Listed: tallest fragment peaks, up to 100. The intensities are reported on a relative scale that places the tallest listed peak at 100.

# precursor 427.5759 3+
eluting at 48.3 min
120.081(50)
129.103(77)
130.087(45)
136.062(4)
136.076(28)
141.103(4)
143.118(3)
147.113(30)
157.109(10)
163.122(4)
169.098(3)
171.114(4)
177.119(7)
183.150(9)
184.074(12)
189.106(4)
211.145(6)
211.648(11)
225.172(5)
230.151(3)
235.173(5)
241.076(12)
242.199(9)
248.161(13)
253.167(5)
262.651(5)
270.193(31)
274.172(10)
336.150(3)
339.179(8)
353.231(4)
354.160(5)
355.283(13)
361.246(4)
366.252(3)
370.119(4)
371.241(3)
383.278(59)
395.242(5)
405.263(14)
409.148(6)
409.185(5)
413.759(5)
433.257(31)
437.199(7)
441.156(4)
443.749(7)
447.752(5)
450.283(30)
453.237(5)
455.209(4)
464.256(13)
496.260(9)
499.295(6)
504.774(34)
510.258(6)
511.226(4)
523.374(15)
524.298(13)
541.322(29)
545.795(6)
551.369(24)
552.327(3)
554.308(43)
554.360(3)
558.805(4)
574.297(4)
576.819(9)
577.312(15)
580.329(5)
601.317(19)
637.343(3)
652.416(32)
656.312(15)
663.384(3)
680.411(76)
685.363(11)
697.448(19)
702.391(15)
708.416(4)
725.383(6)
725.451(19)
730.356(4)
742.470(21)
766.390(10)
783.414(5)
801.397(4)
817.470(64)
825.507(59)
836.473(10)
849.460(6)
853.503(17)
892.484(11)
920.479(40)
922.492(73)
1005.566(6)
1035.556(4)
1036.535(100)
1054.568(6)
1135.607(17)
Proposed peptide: RLLPAEHCITK
Confidence in the match: almost certain, 99%
Modifications: none; Mass error: -0.9 ppm; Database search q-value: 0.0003; Stretches of unproven order: R1-L2
What each peak is:
ion	m/z
y1-H2O+	129.103
b6+	680.411
b7+	817.470
b3+	383.278
y1-NH3+	130.087
b8+	920.479
a6+	652.416
b2+	270.193
y1+	147.113
b5+	551.369
y5+	601.317
a5+	523.374
y2+	248.161
a3+	355.283
y4+	464.256
a8+	892.484
a2+	242.199
b2-NH3+	253.167
HCI internal	354.160
y7+	801.397
HCIT internal	455.209
b10-H2O++	558.805
y3+	361.246
EHC internal	370.119
y6+	730.356
AEHC internal	441.156
y2-H2O+	230.151
b6-NH3+	663.384
b3-NH3+	366.252
Likely also present: RLYFGERNVK/3 at m/z 427.91, with b3+ 433.257, b4+ 580.329, y6+ 702.391, b6+ 766.390, y7+ 849.460, b7+ 922.492, b8+ 1036.535, b9+ 1135.607

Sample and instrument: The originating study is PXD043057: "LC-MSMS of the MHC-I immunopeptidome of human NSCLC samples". Biological source: Homo sapiens. The sample: material: lung tumor tissue; clinical group: non-small cell lung carcinoma; extract: MHC class I immunoprecipitation (W6/32), eluted peptides. There was no protease digestion in this experiment. The experiment used orbitrap as its mass spectrometer.